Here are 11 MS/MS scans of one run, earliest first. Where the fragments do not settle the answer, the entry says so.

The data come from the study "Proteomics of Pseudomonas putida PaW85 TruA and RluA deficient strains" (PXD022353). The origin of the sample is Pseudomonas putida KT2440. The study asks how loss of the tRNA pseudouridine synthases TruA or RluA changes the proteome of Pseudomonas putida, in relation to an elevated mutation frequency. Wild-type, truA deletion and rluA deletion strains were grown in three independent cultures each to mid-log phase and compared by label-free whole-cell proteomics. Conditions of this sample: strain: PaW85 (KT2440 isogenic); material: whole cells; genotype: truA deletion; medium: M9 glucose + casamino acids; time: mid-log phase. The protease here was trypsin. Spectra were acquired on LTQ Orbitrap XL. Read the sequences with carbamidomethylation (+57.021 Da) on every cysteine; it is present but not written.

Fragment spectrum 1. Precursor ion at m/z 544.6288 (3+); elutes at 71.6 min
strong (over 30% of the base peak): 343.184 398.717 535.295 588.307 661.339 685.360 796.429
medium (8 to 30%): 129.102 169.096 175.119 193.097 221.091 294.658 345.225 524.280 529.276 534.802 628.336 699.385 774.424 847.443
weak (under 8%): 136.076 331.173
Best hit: QQHAAPTIVPPSAASR at M+1 (90%)
Fragment ions: 169.096 = int(AP), 175.119 = y1, 294.658 = y6^2, 343.184 = y7^2, 588.307 = y6, 685.360 = y7, 847.443 = b8

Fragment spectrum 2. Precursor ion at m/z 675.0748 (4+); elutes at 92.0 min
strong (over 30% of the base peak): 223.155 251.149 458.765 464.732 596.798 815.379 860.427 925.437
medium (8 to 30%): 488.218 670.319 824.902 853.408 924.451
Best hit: HIAADSDHQATSNLSDDERTELLR at M+3 (60%) / none of these (40%)
Fragment ions: 223.155 = a2, 251.149 = b2, 458.765 = y7^2, 488.218 = b9^2, 815.379 = y22^3, 824.902 = y14^2, 860.427 = y15^2, 924.451 = y16^2

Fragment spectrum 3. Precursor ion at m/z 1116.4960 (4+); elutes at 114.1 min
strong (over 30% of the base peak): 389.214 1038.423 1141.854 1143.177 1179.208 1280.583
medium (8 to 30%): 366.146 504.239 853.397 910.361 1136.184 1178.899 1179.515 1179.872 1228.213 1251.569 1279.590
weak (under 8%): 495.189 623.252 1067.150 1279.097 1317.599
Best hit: MYAEQSAEQPQGGAQQQAEPEAKHDDVVDAEFEEVKDNN(+0.98)K at M+2 (15%) / MYAEQSAEQPQGGAQQQAEPEAKHDDVVDAEFEEVKDN(+0.98)NK at M+2 (15%) / MYAEQSAEQPQGGAQQ(+0.98)QAEPEAKHDDVVDAEFEEVKDNNK at M+2 (5%) / MYAEQSAEQPQGGAQ(+0.98)QQAEPEAKHDDVVDAEFEEVKDNNK at M+2 (5%) / none of these (60%)
Fragment ions for the leading candidate: 366.146 = b3, 495.189 = b4, 623.252 = b5, 853.397 = y22^3, 910.361 = b8, 1038.423 = b9, 1141.854 = y31^3, 1279.590 = y22^2

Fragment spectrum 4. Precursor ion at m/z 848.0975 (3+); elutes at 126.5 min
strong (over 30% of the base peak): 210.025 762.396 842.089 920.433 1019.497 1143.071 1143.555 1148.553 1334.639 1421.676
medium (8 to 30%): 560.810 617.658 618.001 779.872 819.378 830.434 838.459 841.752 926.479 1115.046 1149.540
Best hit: GAKGTLELNVHSSVEVTEESGELR at M+1 (90%)
Fragment ions: 560.810 = b11^2, 779.872 = y14^2, 819.378 = y7, 841.752 = precursor-H2O^3, 842.089 = precursor-NH3^3, 920.433 = y8, 926.479 = b18^2, 1019.497 = y9, 1143.071 = y21^2, 1148.553 = y10, 1334.639 = y12, 1421.676 = y13

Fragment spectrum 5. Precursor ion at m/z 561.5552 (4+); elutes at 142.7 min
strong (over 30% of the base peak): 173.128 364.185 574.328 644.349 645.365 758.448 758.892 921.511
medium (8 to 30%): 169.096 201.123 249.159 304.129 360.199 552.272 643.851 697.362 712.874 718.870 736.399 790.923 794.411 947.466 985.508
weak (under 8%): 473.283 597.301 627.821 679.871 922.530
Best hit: HIDVSLALSLHAPNDELRNK at M+1 (85%) / none of these (15%)
Fragment ions: 552.272 = b5, 597.301 = y10^2, 697.362 = y12^2, 736.399 = b7, 985.508 = y8

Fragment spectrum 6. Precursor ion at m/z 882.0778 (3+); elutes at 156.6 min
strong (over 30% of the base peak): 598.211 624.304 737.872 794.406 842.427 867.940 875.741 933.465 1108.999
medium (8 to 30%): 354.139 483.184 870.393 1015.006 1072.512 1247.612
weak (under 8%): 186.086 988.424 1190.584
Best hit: QGANEDYMFLNLGPNHPSAHGAFR at M+1 (85%) / none of these (15%)
Fragment ions: 186.086 = b2, 354.139 = b4-NH3, 483.184 = b5-NH3, 598.211 = b6-NH3, 624.304 = y12^2, 737.872 = y14^2, 794.406 = y15^2, 842.427 = y8, 867.940 = y16^2, 875.741 = precursor-H2O^3, 933.465 = y17^2, 1015.006 = y18^2, 1072.512 = y19^2, 1190.584 = y11, 1247.612 = y12

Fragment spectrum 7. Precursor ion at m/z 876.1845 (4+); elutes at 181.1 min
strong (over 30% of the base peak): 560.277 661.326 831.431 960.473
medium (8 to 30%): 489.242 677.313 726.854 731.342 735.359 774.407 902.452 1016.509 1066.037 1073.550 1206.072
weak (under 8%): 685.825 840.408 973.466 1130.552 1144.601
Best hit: QHQFDKVEMVQVVEPSKSMEALEGLTANAER at M+1 (70%) / QHQFDKVEMVQVVEPAKSM(+15.99)EALEGLTANAER at M+1 (20%)
Fragment ions for the leading candidate: 489.242 = y4, 560.277 = y5, 661.326 = y6, 677.313 = b11-NH3^2, 685.825 = b11^2, 726.854 = b12-NH3^2, 735.359 = b12^2, 774.407 = y7, 831.431 = y8, 840.408 = b14-H2O^2, 902.452 = y17^2, 960.473 = y9, 1016.509 = y19^2, 1066.037 = y20^2, 1073.550 = y10, 1144.601 = y11, 1206.072 = b21-NH3^2

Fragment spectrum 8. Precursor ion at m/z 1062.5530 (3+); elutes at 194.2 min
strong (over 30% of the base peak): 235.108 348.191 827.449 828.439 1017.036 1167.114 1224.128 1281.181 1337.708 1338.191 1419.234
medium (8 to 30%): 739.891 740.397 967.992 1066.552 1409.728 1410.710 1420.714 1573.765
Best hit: SFLYNIDSLVVFKQNNAGTSAGQQDIARK at M+1 (60%) / none of these (40%)
Fragment ions: 235.108 = b2, 348.191 = b3, 1017.036 = y19^2, 1066.552 = y20^2, 1224.128 = y23^2, 1337.708 = y25^2, 1410.710 = y26-NH3^2, 1419.234 = y26^2

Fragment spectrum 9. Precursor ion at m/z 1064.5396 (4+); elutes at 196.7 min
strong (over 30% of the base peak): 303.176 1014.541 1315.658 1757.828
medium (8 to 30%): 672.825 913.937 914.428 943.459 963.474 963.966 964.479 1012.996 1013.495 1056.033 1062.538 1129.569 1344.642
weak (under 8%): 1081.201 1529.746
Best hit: RPGLFYWHTDAPQEQVVVSDGKNVTLWDPDLEQATIK at M+2 (55%) / none of these (45%)
Fragment ions: 672.825 = b11^2, 913.937 = b15^2, 963.474 = b16^2, 1012.996 = b17^2, 1013.495 = y18-NH3^2, 1014.541 = y9, 1062.538 = b18^2, 1129.569 = y10, 1315.658 = y11, 1344.642 = b11

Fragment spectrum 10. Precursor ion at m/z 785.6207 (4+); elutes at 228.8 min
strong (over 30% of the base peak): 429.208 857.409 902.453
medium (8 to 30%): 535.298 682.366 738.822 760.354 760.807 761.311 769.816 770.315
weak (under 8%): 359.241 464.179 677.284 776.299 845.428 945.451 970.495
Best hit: SAMDVMLERDDNVVVYGQDVGYFGGVFR at M+1 (45%) / SAMDVMLERDDDVVVYGQDVGYFGGVFR (15%) / none of these (40%)
Fragment ions for the leading candidate: 464.179 = int(YGQD), 535.298 = y5, 682.366 = y6, 738.822 = b13^2, 845.428 = y7, 902.453 = y8

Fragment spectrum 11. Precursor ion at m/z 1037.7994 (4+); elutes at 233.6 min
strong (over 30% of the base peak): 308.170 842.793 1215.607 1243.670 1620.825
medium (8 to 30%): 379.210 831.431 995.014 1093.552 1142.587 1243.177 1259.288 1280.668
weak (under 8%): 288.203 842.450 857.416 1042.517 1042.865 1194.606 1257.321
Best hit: VAHAGGPLGAYSEVHTLPEANLVKLPDTISFEQAAAVMLK at M+3 (55%) / VAHAGGPLGAYSEVHTLPEAN(+0.98)LVKLPDTISFEQAAAVMLK at M+2 (5%) / none of these (40%)
Fragment ions for the leading candidate: 308.170 = b3, 379.210 = b4, 831.431 = b10, 842.450 = b25^3, 1142.587 = b23^2, 1194.606 = y11, 1243.177 = y23^2, 1243.670 = y23^2 M+1, 1620.825 = y15